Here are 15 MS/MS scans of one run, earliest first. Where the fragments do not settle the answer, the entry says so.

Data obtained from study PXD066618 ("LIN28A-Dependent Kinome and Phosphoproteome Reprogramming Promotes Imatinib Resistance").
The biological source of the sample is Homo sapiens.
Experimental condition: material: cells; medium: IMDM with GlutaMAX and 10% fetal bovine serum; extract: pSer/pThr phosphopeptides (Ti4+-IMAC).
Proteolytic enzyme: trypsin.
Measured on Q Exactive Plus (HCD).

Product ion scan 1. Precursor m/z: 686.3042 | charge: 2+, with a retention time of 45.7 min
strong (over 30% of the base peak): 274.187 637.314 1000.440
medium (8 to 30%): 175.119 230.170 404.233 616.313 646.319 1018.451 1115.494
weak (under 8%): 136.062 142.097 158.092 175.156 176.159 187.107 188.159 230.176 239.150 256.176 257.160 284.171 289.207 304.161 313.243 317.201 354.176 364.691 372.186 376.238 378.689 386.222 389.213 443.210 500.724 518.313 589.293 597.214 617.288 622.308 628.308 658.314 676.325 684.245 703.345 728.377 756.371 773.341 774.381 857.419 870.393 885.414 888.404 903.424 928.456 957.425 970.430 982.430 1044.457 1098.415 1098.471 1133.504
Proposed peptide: [+229.1629]-SSPDS[+79.9663]AEDVR (0.99)
Precursor error: +1.5 ppm
Ion assignments: {"y1-NH3": 158.092, "y1": 175.119, "cleaved tag": 230.170, "y2-H2O": 256.176, "y2-NH3": 257.160, "y2": 274.187, "a1": 289.207, "b1": 317.201, "y3-NH3": 372.186, "a2": 376.238, "b2-H2O": 386.222, "y3": 389.213, "b2": 404.233, "y5": 589.293, "b4": 616.313, "prec-H3PO4++": 637.314, "y6-H3PO4": 658.314, "b6-H3PO4": 756.371, "y7-H3PO4": 773.341, "y8-H3PO4": 870.393, "b7-H3PO4": 885.414, "y9-H3PO4": 957.425, "b8-H3PO4": 1000.440, "b8": 1098.415}

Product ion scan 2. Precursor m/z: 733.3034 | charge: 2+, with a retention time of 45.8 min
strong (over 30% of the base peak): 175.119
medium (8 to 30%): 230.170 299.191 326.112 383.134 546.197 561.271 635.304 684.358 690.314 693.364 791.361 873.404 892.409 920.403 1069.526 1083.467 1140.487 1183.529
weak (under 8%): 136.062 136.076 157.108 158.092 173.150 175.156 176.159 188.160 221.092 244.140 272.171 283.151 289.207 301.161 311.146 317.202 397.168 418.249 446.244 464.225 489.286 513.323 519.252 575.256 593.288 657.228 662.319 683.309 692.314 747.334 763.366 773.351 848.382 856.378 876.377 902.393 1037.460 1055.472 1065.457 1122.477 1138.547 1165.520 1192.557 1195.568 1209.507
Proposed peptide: [+229.1629]-SEDETEYGC[+47.9847]R (0.90)
Precursor error: +3.1 ppm
Ion assignments: {"Y immonium": 136.076, "y1-H2O": 157.108, "y1-NH3": 158.092, "y1": 175.119, "int YG": 221.092, "cleaved tag": 230.170, "a1": 289.207, "b1": 317.202, "y2": 326.112, "y3": 383.134, "a2": 418.249, "b2": 446.244, "y4": 546.197, "b3": 561.271, "y5-H2O": 657.228, "a4": 662.319, "b4": 690.314, "a5": 763.366, "b5-H2O": 773.351, "b5": 791.361, "a6": 892.409, "b6-H2O": 902.393, "b6": 920.403, "a7": 1055.472, "b7-H2O": 1065.457, "b7": 1083.467, "b8-H2O": 1122.477, "b8": 1140.487}

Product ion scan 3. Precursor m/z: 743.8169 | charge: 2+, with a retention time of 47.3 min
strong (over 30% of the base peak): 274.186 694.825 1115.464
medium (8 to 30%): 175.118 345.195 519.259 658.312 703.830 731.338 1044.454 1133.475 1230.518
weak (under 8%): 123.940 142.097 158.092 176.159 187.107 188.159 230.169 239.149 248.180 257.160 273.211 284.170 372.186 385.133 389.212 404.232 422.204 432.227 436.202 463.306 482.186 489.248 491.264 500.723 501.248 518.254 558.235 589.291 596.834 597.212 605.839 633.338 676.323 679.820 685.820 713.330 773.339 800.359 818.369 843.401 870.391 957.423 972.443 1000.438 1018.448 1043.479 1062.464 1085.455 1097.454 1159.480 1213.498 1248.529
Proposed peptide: [+229.1629]-DSSPDS[+79.9663]AEDVR (0.99)
Precursor error: +0.3 ppm
Ion assignments: {"y1-NH3": 158.092, "y1": 175.118, "cleaved tag": 230.169, "y2-NH3": 257.160, "y2": 274.186, "b1": 345.195, "y3-NH3": 372.186, "y3": 389.212, "a2": 404.232, "b2": 432.227, "a3": 491.264, "b3-H2O": 501.248, "y4": 518.254, "b3": 519.259, "y5": 589.291, "y6-H3PO4": 658.312, "prec-H3PO4++": 694.825, "b5-H2O": 713.330, "b5": 731.338, "y7-H3PO4": 773.339, "b6-H3PO4": 800.359, "y8-H3PO4": 870.391, "y9-H3PO4": 957.423, "b8-H3PO4": 1000.438, "y10-H3PO4": 1044.454, "b9-H3PO4": 1115.464}

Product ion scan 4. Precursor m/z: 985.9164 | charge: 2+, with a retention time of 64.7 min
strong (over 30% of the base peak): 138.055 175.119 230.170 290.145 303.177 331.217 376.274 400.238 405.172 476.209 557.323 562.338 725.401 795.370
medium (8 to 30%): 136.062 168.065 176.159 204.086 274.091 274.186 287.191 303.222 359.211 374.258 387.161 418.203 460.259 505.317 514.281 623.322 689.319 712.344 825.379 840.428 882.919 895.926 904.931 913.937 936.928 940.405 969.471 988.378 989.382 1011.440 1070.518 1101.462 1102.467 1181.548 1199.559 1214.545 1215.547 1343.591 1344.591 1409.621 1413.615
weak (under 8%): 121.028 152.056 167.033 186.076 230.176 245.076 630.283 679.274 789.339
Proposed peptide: [+229.1629]-TS[+79.9663]PEM[+15.9949]DIQNPDDGAR (0.55)
Ion assignments: {"y1": 175.119, "cleaved tag": 230.170, "y3": 303.177, "a1": 303.222, "b1": 331.217, "b2-H3PO4": 400.238, "y4": 418.203, "y6": 630.283, "prec-H3PO4++": 936.928, "y13-CH4SO": 1409.621}

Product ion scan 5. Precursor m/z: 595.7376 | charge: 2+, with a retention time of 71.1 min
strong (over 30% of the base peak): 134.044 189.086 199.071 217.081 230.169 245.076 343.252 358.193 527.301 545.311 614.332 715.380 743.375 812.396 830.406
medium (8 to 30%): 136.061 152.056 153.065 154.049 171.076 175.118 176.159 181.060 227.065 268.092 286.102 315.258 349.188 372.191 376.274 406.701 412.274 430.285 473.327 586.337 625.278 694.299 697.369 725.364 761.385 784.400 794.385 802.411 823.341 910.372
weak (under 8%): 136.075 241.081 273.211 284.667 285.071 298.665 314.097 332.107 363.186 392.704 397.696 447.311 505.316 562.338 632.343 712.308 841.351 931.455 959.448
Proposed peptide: [+229.1629]-LSDS[+79.9663]ESED (0.50); else [+229.1629]-IS[+79.9663]DSESED (0.45)
Ion assignments for the first candidate: {"y1": 134.044, "int ES-CO": 189.086, "int ES-H2O": 199.071, "int ES": 217.081, "cleaved tag": 230.169, "y2-H2O": 245.076, "a1": 315.258, "y3-H2O": 332.107, "b1": 343.252, "b2-H2O": 412.274, "b2": 430.285, "b3-H2O": 527.301, "b3": 545.311, "b4-H3PO4": 614.332, "b4-H2O": 694.299, "b4": 712.308, "b5-H3PO4": 743.375, "b5-H2O": 823.341, "b6-H3PO4": 830.406, "b5": 841.351, "b6-H2O": 910.372, "b7-H3PO4": 959.448}

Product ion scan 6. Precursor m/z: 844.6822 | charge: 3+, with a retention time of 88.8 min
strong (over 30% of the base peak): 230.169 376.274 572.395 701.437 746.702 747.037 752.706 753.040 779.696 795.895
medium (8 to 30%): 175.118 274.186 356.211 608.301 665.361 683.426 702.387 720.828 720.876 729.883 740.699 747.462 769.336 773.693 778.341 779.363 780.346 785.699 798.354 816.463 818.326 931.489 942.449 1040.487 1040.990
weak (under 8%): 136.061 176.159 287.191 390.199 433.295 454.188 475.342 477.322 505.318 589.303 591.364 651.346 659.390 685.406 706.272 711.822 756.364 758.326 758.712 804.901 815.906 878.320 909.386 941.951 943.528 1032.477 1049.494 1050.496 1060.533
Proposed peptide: [+229.1629]-GS[+79.9663]GGS[+79.9663]S[+79.9663]GDELREDDEPVK[+229.1629] (0.99)
Precursor error: -1.0 ppm
Ion assignments: {"cleaved tag": 230.169, "b1": 287.191, "b2-H3PO4": 356.211, "y1": 376.274, "b2": 454.188, "y2": 475.342, "y3": 572.395, "y9++": 665.361, "y4-H2O": 683.426, "y4": 701.437, "y10-H2O++": 720.876, "y10++": 729.883, "y12++": 815.906, "y5": 816.463, "y6": 931.489, "y7": 1060.533}

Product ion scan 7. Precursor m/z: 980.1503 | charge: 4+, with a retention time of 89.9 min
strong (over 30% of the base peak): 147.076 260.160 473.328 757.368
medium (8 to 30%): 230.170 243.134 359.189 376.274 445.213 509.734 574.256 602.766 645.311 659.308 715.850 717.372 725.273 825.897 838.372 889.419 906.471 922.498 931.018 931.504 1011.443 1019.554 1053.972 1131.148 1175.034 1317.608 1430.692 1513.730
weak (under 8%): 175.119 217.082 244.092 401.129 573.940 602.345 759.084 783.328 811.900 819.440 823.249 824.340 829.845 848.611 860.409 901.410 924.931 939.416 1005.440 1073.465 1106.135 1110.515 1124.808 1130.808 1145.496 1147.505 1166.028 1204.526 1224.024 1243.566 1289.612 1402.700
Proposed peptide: [+229.1629]-TRDDGDEEGLLT[+79.9663]HS[+79.9663]EEELEHSQDTDADDGALQ isolated at M+1 (0.80); else [+229.1629]-TRDDGDEEGLLT[+79.9663]HSEEELEHS[+79.9663]QDTDADDGALQ isolated at M+1 (0.05)
Ion assignments for the first candidate: {"y1": 147.076, "int DT": 217.082, "cleaved tag": 230.170, "y2-NH3": 243.134, "int QD": 244.092, "y2": 260.160, "b4++": 359.189, "b6++": 445.213, "b7++": 509.734, "b8++": 574.256, "b3": 602.345, "b9++": 602.766, "b10++": 659.308, "b11++": 715.850, "b4": 717.372, "b5-NH3": 757.368, "b13-H3PO4++": 825.897, "b6": 889.419, "b8": 1147.505, "b9": 1204.526, "b19-H3PO4++": 1224.024, "a10": 1289.612, "b10": 1317.608, "a11": 1402.700, "b11": 1430.692, "b12-H3PO4": 1513.730}

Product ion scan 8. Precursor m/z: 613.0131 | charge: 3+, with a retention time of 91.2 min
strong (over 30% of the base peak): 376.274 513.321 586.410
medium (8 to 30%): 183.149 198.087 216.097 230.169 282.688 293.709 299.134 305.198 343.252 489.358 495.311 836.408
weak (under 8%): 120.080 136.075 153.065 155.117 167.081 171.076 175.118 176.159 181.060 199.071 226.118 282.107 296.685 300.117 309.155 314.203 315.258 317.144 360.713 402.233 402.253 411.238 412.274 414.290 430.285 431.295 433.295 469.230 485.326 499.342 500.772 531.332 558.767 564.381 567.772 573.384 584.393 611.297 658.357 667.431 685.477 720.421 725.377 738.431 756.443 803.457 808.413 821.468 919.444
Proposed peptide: [+229.1629]-IST[+79.9663]PQTNTVPIK[+229.1629] (0.95)
Precursor error: +0.6 ppm
Ion assignments: {"int TN-H2O": 198.087, "int TN": 216.097, "int PQ": 226.118, "cleaved tag": 230.169, "y3++": 293.709, "int TNT-H2O": 299.134, "a1": 315.258, "int TNT": 317.144, "b1": 343.252, "y1": 376.274, "b2-H2O": 412.274, "b2": 430.285, "y2": 489.358, "b3-H3PO4": 513.321, "y3": 586.410, "b3": 611.297, "y4": 685.477, "b5-H3PO4": 738.431, "a5": 808.413, "b5": 836.408, "b6-H2O": 919.444}

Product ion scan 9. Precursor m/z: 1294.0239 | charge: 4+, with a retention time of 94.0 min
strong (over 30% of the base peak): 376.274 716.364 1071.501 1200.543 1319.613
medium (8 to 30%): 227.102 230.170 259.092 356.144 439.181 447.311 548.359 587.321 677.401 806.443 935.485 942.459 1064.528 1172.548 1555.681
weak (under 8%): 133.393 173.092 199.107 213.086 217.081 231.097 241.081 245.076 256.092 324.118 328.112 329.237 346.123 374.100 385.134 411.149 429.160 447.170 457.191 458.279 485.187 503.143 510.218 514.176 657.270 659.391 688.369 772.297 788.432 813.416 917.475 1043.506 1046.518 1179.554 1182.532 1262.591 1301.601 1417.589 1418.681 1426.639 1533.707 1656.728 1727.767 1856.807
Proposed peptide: [+229.1629]-VEEEPEEEPEETAEDTTEDTEQDEDEEM[+15.9949]DVGT[+79.9663]DEEEETAK[+229.1629] isolated at M+2 (0.98)
Ion assignments: {"int TA": 173.092, "int EP-CO": 199.107, "int ET-H2O": 213.086, "int DT": 217.081, "int EP": 227.102, "cleaved tag": 230.170, "int ET": 231.097, "int EE-H2O": 241.081, "int ED": 245.076, "int EE": 259.092, "int EDT-H2O": 328.112, "b1": 329.237, "int EDT": 346.123, "int EEP": 356.144, "y1": 376.274, "int EDTT": 447.170, "y2": 447.311, "int PEET": 457.191, "b2": 458.279, "int EEEP": 485.187, "y3": 548.359, "b3": 587.321, "int PEETAE": 657.270, "y4-H2O": 659.391, "y4": 677.401, "a4": 688.369, "b4": 716.364, "y5-H2O": 788.432, "y5": 806.443, "b5": 813.416, "y6-H2O": 917.475, "y6": 935.485, "b6": 942.459, "a7": 1043.506, "y7-H2O": 1046.518, "y7": 1064.528, "b7": 1071.501, "a8": 1172.548, "y8": 1179.554, "b8-H2O": 1182.532, "b8": 1200.543, "y9-H3PO4": 1262.591, "y10-H3PO4": 1319.613, "y10": 1417.589, "y11-H3PO4": 1418.681, "b10": 1426.639, "y12-H3PO4": 1533.707, "b11": 1555.681, "b12": 1656.728, "b13": 1727.767, "b14": 1856.807}

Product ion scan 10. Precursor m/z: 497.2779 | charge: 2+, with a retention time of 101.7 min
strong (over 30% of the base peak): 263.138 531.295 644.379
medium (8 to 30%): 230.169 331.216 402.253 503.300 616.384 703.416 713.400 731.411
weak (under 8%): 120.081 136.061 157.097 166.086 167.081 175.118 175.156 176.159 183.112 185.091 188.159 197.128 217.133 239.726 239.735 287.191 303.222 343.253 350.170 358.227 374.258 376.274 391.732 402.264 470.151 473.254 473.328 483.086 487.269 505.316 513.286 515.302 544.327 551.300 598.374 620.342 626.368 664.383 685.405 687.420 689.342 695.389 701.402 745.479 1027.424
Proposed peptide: [+229.1629]-TAELSPF (0.99)
Precursor error: +3.1 ppm
Ion assignments: {"F immonium": 120.081, "int SP-CO": 157.097, "y1": 166.086, "int SP-H2O": 167.081, "int SP": 185.091, "cleaved tag": 230.169, "y2": 263.138, "a1": 303.222, "b1": 331.216, "y3": 350.170, "a2": 374.258, "b2": 402.253, "a3": 503.300, "b3-H2O": 513.286, "b3": 531.295, "a4": 616.384, "b4-H2O": 626.368, "b4": 644.379, "a5": 703.416, "b5-H2O": 713.400, "b5": 731.411}

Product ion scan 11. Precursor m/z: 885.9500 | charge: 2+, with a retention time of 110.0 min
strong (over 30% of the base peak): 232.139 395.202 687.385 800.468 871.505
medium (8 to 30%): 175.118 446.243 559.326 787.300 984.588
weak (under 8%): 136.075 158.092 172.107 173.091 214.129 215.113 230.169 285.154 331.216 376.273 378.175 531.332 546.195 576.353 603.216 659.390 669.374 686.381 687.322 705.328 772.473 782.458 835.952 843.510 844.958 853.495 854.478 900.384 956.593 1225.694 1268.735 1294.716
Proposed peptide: [+229.1629]-TDIQIALPSGC[+47.9847]YGR (0.90)
Precursor error: +1.9 ppm
Ion assignments: {"Y immonium": 136.075, "y1-NH3": 158.092, "y1": 175.118, "y2-H2O": 214.129, "y2-NH3": 215.113, "cleaved tag": 230.169, "y2": 232.139, "b1": 331.216, "y3-NH3": 378.175, "y3": 395.202, "b2": 446.243, "a3": 531.332, "y4": 546.195, "b3": 559.326, "y5": 603.216, "a4": 659.390, "b4-H2O": 669.374, "b4": 687.385, "a5": 772.473, "b5-H2O": 782.458, "y7": 787.300, "b5": 800.468, "a6": 843.510, "b6-H2O": 853.495, "b6-NH3": 854.478, "b6": 871.505, "y8": 900.384, "a7": 956.593, "b7": 984.588, "b10": 1225.694}

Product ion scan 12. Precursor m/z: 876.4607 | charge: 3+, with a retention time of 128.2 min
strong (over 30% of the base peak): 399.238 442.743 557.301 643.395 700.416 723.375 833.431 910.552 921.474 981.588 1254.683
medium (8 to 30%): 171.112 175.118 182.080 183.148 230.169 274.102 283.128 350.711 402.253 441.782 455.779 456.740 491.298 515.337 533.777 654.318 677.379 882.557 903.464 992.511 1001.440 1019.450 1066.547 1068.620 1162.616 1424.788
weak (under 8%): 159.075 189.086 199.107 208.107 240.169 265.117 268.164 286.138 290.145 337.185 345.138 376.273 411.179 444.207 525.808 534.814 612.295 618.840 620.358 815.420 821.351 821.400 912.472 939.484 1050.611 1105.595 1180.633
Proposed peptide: [+229.1629]-TALQGPLASADLGLAPTPS[+79.9663]PGLDR (0.99)
Precursor error: +1.2 ppm
Ion assignments: {"int AS": 159.075, "int LG": 171.112, "y1": 175.118, "int PT": 199.107, "cleaved tag": 230.169, "int GPL": 268.164, "int SAD": 274.102, "int DLG": 286.138, "y2": 290.145, "int ASAD": 345.138, "b2": 402.253, "y7++": 411.179, "b3": 515.337, "y5": 557.301, "b4": 643.395, "b5": 700.416, "y7-H3PO4": 723.375, "y7": 821.351, "a7": 882.557, "b7": 910.552, "y9-H3PO4": 921.474, "b8": 981.588, "y10-H3PO4": 992.511, "y9-H2O": 1001.440, "y9": 1019.450, "b9-H2O": 1050.611, "b9": 1068.620, "y11-H3PO4": 1105.595, "y12-H3PO4": 1162.616, "b11": 1254.683, "b13": 1424.788}

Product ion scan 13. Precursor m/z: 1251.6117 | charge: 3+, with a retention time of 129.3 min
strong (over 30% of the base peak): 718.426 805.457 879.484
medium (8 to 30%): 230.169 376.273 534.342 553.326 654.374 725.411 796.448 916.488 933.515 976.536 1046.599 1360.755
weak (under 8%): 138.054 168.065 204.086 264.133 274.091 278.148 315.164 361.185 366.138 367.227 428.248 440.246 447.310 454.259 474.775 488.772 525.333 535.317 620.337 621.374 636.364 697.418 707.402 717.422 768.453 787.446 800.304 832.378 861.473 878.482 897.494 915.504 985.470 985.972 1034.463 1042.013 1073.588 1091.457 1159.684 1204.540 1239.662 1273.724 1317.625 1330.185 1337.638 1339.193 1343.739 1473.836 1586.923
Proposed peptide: [+229.1629]-HSVTAAT[+79.9663]PPPS[+79.9663]PTSGESGDLLSNLLQSPSSAK[+229.1629] isolated at M+1 (0.65); else [+229.1629]-HSVTAAT[+79.9663]PPPSPTSGES[+79.9663]GDLLSNLLQSPSSAK[+229.1629] isolated at M+1 (0.10); else [+229.1629]-HSVTAAT[+79.9663]PPPSPTS[+79.9663]GESGDLLSNLLQSPSSAK[+229.1629] isolated at M+1 (0.10)
Ion assignments for the first candidate: {"cleaved tag": 230.169, "int LSN": 315.164, "b1": 367.227, "y1": 376.273, "int LLSN": 428.248, "b7-H3PO4++": 440.246, "y2": 447.310, "b2": 454.259, "b8-H3PO4++": 488.772, "a3": 525.333, "y3": 534.342, "b3-H2O": 535.317, "b3": 553.326, "y4": 621.374, "b4-H2O": 636.364, "b4": 654.374, "a5": 697.418, "b5-H2O": 707.402, "y5": 718.426, "b5": 725.411, "a6": 768.453, "y6-H2O": 787.446, "b6": 796.448, "y6": 805.457, "b7-H3PO4": 879.484, "y7-H2O": 915.504, "y7-NH3": 916.488, "y7": 933.515, "b8-H3PO4": 976.536, "b19-H3PO4++": 1034.463, "y8": 1046.599, "b9-H3PO4": 1073.588, "y9": 1159.684, "y10": 1273.724, "b11-H3PO4": 1337.638, "y25-H3PO4++": 1339.193, "y11-NH3": 1343.739, "y11": 1360.755, "y12": 1473.836, "y13": 1586.923}

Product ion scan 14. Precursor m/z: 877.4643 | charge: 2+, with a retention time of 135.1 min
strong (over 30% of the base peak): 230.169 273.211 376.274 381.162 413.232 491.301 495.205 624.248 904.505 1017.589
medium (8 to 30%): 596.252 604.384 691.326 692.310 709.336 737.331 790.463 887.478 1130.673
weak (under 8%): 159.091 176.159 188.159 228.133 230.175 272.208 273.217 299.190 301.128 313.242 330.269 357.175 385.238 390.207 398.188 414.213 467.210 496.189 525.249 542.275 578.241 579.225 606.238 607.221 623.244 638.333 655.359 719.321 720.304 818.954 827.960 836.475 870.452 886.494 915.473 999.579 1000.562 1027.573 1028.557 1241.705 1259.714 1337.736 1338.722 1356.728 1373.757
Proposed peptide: [+229.1629]-C[+47.9847]NEIINWLDK[+229.1629] (0.90)
Precursor error: +1.0 ppm
Ion assignments: {"W immonium": 159.091, "int IN": 228.133, "cleaved tag": 230.169, "int NW": 301.128, "int NEI": 357.175, "y1": 376.274, "b1": 381.162, "int INW": 414.213, "a2": 467.210, "y2": 491.301, "b2": 495.205, "a3": 596.252, "y3": 604.384, "b3-H2O": 606.238, "b3-NH3": 607.221, "b3": 624.248, "a4": 709.336, "b4-H2O": 719.321, "b4-NH3": 720.304, "b4": 737.331, "y4": 790.463, "y5-H2O": 886.494, "y5-NH3": 887.478, "y5": 904.505, "y6-H2O": 999.579, "y6-NH3": 1000.562, "y6": 1017.589, "y7": 1130.673, "y8-H2O": 1241.705, "y8": 1259.714, "y9-NH3": 1356.728, "y9": 1373.757}

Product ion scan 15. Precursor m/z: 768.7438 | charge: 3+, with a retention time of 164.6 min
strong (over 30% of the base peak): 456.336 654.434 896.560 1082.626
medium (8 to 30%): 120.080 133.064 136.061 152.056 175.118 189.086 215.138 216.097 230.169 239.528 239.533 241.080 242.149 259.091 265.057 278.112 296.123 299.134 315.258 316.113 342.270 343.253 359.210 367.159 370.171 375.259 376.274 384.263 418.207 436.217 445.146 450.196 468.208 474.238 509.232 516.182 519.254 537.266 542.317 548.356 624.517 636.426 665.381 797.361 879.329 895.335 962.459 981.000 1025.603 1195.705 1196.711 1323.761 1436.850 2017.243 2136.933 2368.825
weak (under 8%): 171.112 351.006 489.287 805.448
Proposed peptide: [+229.1629]-IIPTLEEGLQLPSPTATS[+79.9663]Q (0.45); else [+229.1629]-IIPTLEEGLQLPS[+79.9663]PTATSQ (0.40)
Ion assignments for the first candidate: {"y2-H3PO4": 216.097, "cleaved tag": 230.169, "a1": 315.258, "int EEG": 316.113, "b1": 343.253, "b2": 456.336, "b4-H2O": 636.426, "b4": 654.434, "b6": 896.560, "b7": 1025.603, "b8": 1082.626, "b9": 1195.705, "b10": 1323.761, "b11": 1436.850}